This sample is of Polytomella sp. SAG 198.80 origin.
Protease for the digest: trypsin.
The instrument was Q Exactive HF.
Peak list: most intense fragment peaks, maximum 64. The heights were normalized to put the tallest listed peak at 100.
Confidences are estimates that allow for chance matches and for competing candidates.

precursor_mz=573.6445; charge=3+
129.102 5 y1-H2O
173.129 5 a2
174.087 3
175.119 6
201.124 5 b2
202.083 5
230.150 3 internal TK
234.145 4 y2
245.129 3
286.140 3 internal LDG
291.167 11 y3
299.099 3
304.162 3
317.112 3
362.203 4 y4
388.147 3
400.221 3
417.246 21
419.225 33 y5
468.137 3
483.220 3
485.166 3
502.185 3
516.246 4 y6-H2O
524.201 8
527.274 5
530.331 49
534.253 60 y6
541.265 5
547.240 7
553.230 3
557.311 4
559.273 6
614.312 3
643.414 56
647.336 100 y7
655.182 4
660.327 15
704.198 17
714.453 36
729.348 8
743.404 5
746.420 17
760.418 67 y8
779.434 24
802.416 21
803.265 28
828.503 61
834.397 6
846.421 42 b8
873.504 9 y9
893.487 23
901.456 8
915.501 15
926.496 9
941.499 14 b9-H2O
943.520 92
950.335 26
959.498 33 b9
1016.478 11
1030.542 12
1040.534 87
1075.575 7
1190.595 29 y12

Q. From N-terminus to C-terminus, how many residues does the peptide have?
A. It has 17 residues.

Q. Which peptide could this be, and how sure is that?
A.
* VTVTKDDSIILDGAGSK: firm, 99%

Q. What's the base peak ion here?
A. The peak at m/z 647.336 is assigned to y7, which represents the last 7 residues (LDGAGSK), charge 1+.

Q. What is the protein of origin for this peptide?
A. Uncharacterized protein (PPAR00522_LOCUS16354, A0A7S0V829, Polytomella parva), residues 350 to 366.

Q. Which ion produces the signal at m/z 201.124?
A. The annotation at m/z 201.124 is b2, which stands for the first 2 residues (VT), charge 1+.

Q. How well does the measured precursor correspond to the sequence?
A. Error +1.1 ppm vs. calculated m/z 573.6439.